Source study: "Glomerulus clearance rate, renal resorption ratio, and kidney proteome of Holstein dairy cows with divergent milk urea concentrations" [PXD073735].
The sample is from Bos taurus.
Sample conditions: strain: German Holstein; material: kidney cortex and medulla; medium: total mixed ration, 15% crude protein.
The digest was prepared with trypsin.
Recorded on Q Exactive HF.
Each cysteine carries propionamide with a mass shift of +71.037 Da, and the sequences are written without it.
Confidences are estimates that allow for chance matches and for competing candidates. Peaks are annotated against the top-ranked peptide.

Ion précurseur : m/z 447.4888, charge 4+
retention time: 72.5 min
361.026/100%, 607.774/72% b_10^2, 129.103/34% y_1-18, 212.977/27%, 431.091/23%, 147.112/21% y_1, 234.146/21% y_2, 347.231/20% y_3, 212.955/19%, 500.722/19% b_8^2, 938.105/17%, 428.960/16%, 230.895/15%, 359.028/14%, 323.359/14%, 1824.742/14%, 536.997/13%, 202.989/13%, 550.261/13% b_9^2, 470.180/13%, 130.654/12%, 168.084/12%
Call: VESDREHFVDLLLSK
P(correct): 90%
Runners-up: -
Calculated mass: 1785.9261 Da | Precursor mass error: -0.0 ppm | Share of listed intensity explained: 38% | Cleavages seen: 6 of 14 | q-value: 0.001